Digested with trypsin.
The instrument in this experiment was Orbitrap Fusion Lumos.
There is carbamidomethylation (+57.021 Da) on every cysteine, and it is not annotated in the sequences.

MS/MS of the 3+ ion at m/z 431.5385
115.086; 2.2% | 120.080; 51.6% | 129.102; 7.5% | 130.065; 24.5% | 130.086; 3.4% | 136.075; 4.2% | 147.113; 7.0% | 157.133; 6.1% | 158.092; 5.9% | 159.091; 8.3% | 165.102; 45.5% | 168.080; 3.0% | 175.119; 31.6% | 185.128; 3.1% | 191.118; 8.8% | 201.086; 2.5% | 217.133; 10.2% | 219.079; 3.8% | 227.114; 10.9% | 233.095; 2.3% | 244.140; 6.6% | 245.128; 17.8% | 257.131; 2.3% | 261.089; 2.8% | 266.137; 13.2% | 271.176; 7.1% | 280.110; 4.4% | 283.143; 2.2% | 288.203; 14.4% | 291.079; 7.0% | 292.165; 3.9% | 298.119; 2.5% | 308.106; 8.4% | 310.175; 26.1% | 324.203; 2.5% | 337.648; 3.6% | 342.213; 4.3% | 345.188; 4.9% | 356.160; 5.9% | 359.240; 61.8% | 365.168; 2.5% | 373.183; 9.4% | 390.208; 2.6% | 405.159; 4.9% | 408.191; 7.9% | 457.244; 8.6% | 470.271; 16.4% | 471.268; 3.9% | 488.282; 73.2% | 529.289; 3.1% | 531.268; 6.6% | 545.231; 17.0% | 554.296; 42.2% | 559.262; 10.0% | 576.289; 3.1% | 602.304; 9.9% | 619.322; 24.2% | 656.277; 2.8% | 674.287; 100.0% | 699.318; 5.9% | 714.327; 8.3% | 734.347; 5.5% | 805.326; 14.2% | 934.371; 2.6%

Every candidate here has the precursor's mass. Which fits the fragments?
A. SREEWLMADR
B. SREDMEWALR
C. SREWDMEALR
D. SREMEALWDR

SREWDMEALR, option C.

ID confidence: secure, 99%
Marked peaks: 175.12 [y1] | 288.20 [y2] | 359.24 [y3] | 488.28 [y4] | 619.32 [y5] | 734.35 [y6] | 244.14 [b2] | 373.18 [b3] | 559.26 [b4] | 674.29 [b5] | 337.65 [b5 2+] | 805.33 [b6] | 934.37 [b7] | 158.09 [y1-NH3] | 271.18 [y2-NH3] | 342.21 [y3-NH3] | 470.27 [y4-H2O] | 227.11 [b2-NH3] | 356.16 [b3-NH3] | 656.28 [b5-H2O] | 345.19 [a3] | 531.27 [a4] | 157.13 [internal AL-CO] | 185.13 [internal AL] | 201.09 [internal EA] | 233.10 [internal ME-CO] | 261.09 [internal ME] | 159.09 [imm. W]